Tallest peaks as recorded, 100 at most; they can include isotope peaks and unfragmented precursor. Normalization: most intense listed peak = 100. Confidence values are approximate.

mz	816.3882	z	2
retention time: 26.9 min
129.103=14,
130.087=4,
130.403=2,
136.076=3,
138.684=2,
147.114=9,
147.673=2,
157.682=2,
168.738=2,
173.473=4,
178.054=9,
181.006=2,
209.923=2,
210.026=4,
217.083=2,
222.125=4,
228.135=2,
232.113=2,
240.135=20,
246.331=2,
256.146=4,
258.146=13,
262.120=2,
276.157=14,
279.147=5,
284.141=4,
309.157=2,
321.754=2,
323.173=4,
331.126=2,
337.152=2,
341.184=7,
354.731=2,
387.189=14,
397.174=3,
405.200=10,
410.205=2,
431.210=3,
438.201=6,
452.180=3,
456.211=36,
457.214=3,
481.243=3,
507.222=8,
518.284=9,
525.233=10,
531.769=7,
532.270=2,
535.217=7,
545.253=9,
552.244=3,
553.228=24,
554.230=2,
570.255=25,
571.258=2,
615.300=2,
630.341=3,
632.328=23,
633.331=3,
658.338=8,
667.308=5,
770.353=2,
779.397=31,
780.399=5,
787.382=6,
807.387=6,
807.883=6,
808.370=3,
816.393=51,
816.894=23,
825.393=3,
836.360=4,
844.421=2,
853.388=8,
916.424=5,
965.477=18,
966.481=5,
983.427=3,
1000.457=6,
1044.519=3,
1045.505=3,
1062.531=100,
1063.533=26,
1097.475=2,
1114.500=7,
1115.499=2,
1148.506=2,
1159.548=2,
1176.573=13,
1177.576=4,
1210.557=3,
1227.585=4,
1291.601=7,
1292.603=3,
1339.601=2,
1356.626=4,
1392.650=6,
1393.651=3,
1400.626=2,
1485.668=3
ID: [-17.0265]-QKTDNPWFNIEEK [near certain, 99%]
Mods: cyclisation to pyroglutamate on the N-terminus; Elemental formula: C74H106N18O24; Calculated monoisotopic mass: 1630.7627 Da; Mass error: -0.5 ppm; Share of listed intensity explained: 87%; Bonds covered: 11 of 12; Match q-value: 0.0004; Neutral mass: 1630.762 Da; Residues the ladder does not order: Q1-K2
Peak labels:
| m/z | ion |
|---|---|
| 129.10 | y1-H2O+ |
| 130.09 | y1-NH3+ |
| 147.11 | y1+ |
| 217.08 | int(TD) |
| 222.13 | b2-H2O+ |
| 228.14 | int(NI) |
| 240.14 | b2+ |
| 256.15 | int(PW-CO) |
| 258.15 | y2-H2O+ |
| 262.12 | int(FN) |
| 276.16 | y2+ |
| 284.14 | int(PW) |
| 323.17 | b3-H2O+ |
| 331.13 | int(TDN) |
| 341.18 | b3+ |
| 387.19 | y3-H2O+ |
| 405.20 | y3+ |
| 431.21 | int(PWF) |
| 438.20 | b4-H2O+ |
| 456.21 | b4+ |
| 457.21 | b4+ 13C |
| 518.28 | y4+ |
| 531.77 | y8++ |
| 532.27 | y8++ 13C |
| 545.25 | int(NPWF) |
| 552.24 | b5-H2O+ |
| 553.23 | b5-NH3+ |
| 554.23 | b5-NH3+ 13C |
| 570.26 | b5+ |
| 571.26 | b5+ 13C |
| 615.30 | y5-NH3+ |
| 632.33 | y5+ |
| 633.33 | y5+ 13C |
| 658.34 | int(PWFNI) |
| 667.31 | b6+ |
| 779.40 | y6+ |
| 780.40 | y6+ 13C |
| 787.38 | int(PWFNIE) |
| 807.39 | precursor-H2O++ |
| 807.88 | precursor-H2O++ 13C |
| 816.39 | precursor++ |
| 816.89 | precursor++ 13C |
| 825.39 | a7+ |
| 836.36 | b7-NH3+ |
| 853.39 | b7+ |
| 965.48 | y7+ |
| 966.48 | y7+ 13C |
| 983.43 | b8-NH3+ |
| 1000.46 | b8+ |
| 1044.52 | y8-H2O+ |
| 1045.51 | y8-NH3+ |
| 1062.53 | y8+ |
| 1063.53 | y8+ 13C |
| 1097.48 | b9-NH3+ |
| 1114.50 | b9+ |
| 1115.50 | b9+ 13C |
| 1159.55 | y9-NH3+ |
| 1176.57 | y9+ |
| 1177.58 | y9+ 13C |
| 1210.56 | b10-NH3+ |
| 1227.59 | b10+ |
| 1291.60 | y10+ |
| 1292.60 | y10+ 13C |
| 1339.60 | b11-NH3+ |
| 1356.63 | b11+ |
| 1392.65 | y11+ |
| 1393.65 | y11+ 13C |
| 1485.67 | b12+ |

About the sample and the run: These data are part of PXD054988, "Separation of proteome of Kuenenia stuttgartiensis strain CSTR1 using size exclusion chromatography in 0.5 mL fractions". The sample derives from Candidatus Kuenenia stuttgartensis. The sample: run type: fraction series; strain: CSTR1; material: cell extract; extract: size exclusion fraction F4 (0.5 mL); fraction: F4. Digestion protease: trypsin. Spectra from Orbitrap Fusion, fragmentation method HCD.